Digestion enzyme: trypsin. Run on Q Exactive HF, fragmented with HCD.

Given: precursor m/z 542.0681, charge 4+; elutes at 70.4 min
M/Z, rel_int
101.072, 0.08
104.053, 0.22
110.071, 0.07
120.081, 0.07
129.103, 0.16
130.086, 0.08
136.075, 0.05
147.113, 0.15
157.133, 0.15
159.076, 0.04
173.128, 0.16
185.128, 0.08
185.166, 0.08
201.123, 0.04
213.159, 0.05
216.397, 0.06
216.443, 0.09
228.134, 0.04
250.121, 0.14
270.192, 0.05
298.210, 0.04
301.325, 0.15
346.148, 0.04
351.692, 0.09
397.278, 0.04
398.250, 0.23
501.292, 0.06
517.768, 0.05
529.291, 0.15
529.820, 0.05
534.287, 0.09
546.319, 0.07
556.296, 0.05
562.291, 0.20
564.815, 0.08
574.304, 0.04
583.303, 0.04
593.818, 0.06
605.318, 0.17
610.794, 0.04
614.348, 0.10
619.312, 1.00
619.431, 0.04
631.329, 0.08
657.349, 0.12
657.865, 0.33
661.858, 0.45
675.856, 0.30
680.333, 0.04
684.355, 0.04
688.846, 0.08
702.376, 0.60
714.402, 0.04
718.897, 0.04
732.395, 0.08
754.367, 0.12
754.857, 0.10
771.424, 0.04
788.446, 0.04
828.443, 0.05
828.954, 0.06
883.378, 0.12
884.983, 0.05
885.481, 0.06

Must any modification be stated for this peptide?
Nope.

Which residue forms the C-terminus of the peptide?
Lysine [K].

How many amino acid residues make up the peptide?
Number of residues: 19.

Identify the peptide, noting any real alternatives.
ALIVLNNLSVNAENQRRLK
Confidence in the match: confident, 99%
Next best: none

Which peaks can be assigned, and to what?
immonium Q	101.07
y1-H2O	129.10
y1-NH3	130.09
y1	147.11
a2	157.13
b2	185.13
b3	298.21
b4	397.28
y9-NH3^2	556.30
y9^2	564.82
y10^2	614.35
y11^2	657.87
y12^2	714.40
y13^2	771.42
y14^2	828.44
y15^2	884.98
y15^2 M+1	885.48

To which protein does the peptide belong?
Armadillo repeat-containing X-linked protein 3 (Armcx3, Q8BHS6), residues 183 to 201.

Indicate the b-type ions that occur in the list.
b2, b3 and b4.

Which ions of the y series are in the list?
y1, y9, y10, y11, y12, y13, y14 and y15.